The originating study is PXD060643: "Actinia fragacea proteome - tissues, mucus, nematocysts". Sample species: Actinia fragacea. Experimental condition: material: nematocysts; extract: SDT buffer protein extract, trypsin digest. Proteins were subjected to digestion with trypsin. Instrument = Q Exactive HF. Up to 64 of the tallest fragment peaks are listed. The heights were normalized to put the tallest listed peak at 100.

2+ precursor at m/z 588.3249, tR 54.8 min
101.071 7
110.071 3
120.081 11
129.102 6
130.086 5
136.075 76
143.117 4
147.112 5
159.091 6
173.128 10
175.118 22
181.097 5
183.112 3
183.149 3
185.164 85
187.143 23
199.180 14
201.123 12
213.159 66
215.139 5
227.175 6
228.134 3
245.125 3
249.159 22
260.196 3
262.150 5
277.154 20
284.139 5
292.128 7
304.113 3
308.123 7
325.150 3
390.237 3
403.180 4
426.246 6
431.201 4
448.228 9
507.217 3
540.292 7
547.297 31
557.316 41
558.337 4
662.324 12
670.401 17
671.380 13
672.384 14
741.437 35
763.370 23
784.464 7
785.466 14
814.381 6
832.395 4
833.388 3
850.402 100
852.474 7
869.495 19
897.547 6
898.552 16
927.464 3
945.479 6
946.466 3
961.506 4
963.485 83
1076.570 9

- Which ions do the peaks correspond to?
  850.402 = y7+; 185.164 = a2+; 963.485 = y8+; 213.159 = b2+; 547.297 = y4+; 763.370 = y6+; 175.118 = y1+; 199.180 = internal LI-CO; 662.324 = y5+; 201.123 = internal IS; 173.128 = internal IS-CO; 1076.570 = y9+; 448.228 = y3+; 159.091 = imm W; 945.479 = y8-H2O+; 227.175 = internal LI; 262.150 = y2+; 431.201 = y3-NH3+; 832.395 = y7-H2O+; 403.180 = internal STDV; 183.112 = internal IS-H2O; 946.466 = y8-NH3+; 245.125 = y2-NH3+; 304.113 = internal STD

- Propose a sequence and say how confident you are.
  VLISTDVWSR, probability 99%
Looks chimeric with: SGYQALPWVR, charge 2, m/z 588.81; its peaks: 308.123 = b3+; 507.217 = b5+; 557.316 = y4+; 670.401 = y5+; 741.437 = y6+; 869.495 = y7+